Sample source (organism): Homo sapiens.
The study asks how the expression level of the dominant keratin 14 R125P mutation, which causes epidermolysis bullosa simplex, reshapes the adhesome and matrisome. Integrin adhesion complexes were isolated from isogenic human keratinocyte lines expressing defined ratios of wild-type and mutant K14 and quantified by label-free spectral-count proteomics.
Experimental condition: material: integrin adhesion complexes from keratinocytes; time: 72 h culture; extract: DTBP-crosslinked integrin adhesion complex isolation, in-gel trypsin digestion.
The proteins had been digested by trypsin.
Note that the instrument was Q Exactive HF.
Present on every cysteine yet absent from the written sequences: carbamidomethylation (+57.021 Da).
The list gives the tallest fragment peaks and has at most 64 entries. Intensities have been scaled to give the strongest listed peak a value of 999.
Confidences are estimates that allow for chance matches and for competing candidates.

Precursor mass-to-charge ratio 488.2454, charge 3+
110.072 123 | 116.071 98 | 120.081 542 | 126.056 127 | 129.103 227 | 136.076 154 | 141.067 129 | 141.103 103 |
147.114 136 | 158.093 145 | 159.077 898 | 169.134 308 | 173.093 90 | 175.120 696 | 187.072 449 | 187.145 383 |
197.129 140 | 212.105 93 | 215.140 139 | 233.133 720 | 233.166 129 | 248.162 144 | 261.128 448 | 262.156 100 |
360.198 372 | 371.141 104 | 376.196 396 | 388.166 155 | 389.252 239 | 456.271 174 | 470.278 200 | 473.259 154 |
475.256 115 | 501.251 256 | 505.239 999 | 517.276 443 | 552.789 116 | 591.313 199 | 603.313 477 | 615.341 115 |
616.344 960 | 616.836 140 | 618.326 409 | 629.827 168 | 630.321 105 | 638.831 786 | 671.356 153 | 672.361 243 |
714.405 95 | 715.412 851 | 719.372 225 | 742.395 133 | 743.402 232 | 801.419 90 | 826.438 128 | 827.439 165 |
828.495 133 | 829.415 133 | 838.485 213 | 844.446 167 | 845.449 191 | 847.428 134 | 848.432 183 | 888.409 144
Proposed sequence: DAATEREVSDLTR (near certain)
Elemental formula: C58H99N19O25
Calculated mass: 1461.7059 Da
Bonds covered: 6 of 12
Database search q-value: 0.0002
Precursor neutral mass: 1461.714 Da
Residues whose order the peaks leave open: D1-A2, E5-V8, S9-D10, L11-T12
Marked peaks: y1 = 175.120; y3 = 389.252; y5 = 591.313; y9(2+) = 552.789; y10(2+) = 603.313; y11(2+) = 638.831; b2 = 187.072; y1-17 = 158.093; y7-18 = 801.419; y11-18(2+) = 629.827; y11-17(2+) = 630.321; a2 = 159.077